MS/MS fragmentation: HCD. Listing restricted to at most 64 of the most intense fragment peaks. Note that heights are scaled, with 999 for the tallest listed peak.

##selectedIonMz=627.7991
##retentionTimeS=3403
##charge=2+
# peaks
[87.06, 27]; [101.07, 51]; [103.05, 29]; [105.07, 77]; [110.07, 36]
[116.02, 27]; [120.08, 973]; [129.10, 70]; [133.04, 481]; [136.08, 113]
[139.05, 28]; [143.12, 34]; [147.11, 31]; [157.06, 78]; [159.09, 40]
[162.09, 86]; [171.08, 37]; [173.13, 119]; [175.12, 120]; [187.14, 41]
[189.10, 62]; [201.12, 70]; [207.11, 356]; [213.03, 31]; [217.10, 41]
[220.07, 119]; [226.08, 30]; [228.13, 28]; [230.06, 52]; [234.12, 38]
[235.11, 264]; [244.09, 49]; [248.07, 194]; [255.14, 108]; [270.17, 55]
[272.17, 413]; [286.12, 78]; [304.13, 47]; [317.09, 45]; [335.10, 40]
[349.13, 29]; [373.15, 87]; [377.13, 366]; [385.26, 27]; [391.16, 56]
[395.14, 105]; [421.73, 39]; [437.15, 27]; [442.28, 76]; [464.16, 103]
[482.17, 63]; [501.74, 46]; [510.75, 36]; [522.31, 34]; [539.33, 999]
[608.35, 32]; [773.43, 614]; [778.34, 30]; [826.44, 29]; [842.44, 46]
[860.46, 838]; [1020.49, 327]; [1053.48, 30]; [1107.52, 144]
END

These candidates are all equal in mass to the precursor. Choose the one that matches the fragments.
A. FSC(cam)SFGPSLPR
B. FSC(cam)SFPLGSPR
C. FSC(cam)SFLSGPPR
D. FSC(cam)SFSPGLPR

Best fit: D
The matched b and y ions number 11 for A, 10 for B, 10 for C and 14 for D.

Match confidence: secure, 99%
Fragment ions: [(539.33, "y5"), (120.08, "Imm-F"), (860.46, "y8"), (773.43, "y7"), (133.04, "Imm-C(cam)"), (272.17, "y2"), (377.13, "b3-18"), (207.11, "a2"), (1020.49, "y9"), (235.11, "b2"), (248.07, "int. SC(cam)"), (1107.52, "y10"), (175.12, "y1"), (220.07, "int. SC(cam)-28"), (255.14, "y2-17"), (395.14, "b3"), (464.16, "b4-18"), (442.28, "y4"), (482.17, "b4"), (270.17, "y5(2+)"), (230.06, "int. SC(cam)-18"), (842.44, "y8-18"), (501.74, "y9-18(2+)"), (317.09, "int. SC(cam)S-18"), (217.10, "b2-18"), (335.10, "int. SC(cam)S"), (421.73, "y8-18(2+)"), (510.75, "y9(2+)"), (522.31, "y5-17"), (608.35, "y6-18"), (385.26, "y3")]